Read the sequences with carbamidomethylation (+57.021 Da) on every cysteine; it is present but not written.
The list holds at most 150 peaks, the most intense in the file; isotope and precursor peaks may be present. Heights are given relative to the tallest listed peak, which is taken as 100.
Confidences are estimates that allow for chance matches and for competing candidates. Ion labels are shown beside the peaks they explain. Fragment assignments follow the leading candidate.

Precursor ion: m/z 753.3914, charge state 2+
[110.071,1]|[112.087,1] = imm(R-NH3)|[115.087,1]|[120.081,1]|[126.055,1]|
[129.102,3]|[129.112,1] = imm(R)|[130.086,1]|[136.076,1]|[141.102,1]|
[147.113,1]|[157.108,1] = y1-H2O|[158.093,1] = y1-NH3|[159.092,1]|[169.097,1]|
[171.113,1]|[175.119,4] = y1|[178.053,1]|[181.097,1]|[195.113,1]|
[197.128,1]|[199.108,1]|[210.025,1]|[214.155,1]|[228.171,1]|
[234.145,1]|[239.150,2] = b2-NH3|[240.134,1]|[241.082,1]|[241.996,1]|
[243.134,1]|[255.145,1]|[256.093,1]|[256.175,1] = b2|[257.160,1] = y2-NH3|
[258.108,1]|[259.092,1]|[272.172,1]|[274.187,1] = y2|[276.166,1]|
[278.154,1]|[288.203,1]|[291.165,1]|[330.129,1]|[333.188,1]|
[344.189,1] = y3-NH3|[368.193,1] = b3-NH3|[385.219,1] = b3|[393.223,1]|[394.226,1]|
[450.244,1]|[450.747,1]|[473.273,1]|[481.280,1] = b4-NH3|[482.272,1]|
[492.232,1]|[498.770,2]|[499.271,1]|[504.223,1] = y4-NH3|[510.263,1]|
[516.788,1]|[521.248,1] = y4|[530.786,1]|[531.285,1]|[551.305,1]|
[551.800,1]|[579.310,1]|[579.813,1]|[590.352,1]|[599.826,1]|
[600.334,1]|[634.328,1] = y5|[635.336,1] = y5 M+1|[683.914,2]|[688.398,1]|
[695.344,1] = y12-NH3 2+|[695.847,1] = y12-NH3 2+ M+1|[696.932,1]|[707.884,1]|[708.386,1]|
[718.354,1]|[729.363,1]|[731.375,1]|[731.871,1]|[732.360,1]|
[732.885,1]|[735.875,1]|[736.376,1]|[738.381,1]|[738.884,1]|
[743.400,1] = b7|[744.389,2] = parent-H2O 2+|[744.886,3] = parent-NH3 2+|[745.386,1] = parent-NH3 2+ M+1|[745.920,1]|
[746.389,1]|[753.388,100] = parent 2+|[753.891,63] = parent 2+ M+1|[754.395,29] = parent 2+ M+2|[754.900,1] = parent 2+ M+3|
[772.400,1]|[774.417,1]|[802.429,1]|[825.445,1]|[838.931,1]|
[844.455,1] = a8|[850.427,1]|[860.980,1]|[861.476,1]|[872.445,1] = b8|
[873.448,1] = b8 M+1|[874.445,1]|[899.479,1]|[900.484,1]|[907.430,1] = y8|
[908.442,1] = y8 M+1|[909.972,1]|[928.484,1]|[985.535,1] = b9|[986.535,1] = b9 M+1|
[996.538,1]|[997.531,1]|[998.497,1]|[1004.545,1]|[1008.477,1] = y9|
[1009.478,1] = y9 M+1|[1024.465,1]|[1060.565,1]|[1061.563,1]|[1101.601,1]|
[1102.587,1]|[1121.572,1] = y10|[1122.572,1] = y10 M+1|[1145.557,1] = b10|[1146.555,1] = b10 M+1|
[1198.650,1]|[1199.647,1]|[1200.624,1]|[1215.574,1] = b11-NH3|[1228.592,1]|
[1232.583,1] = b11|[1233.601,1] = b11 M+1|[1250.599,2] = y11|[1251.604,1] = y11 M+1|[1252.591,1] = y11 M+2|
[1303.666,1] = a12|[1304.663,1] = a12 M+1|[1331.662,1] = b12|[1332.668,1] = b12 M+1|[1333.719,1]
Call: VRELTGSELCSVR [99%]
Formula: C61H108N20O22S | Bonds covered: 10 of 12 | Measured neutral mass: 1504.768 Da

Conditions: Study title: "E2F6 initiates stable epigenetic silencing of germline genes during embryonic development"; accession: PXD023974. This sample is of Mus musculus origin. Recorded for this sample: strain: E14TG2a embryonic stem cells; material: nuclear extract; genotype: control (no tagged E2F6); treatment: anti-HA immunoprecipitation. Measured on Q Exactive Plus.